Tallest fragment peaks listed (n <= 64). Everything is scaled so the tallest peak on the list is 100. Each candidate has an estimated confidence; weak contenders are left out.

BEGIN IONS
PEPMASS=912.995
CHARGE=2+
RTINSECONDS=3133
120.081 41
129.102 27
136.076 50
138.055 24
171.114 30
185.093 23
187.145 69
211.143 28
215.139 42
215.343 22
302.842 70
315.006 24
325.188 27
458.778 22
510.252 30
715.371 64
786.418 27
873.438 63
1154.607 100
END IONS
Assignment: TILGATNPLASAPGTIRGD (0.90)
Calculated monoisotopic mass: 1823.9741 Da; Intensity explained: 58%; Neutral mass: 1823.975 Da; Specificity: one end was not made by the enzyme; Order not fixed by the main ion series: T1-I2, L3-N7, P8-A10, P13-D19
Fragment assignments: {"715.371": "y7+", "786.418": "y8+", "873.438": "y9+", "1154.607": "y12+", "215.139": "b2+", "187.145": "a2+", "171.114": "internal LG", "211.143": "internal PL", "325.188": "internal NPL"}

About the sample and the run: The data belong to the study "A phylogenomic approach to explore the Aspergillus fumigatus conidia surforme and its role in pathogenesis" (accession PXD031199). Sample details: material: conidial surface peptides (trypsin shaving); medium: potato dextrose agar. Protease used: trypsin. The mass spectrometer was Q Exactive HF.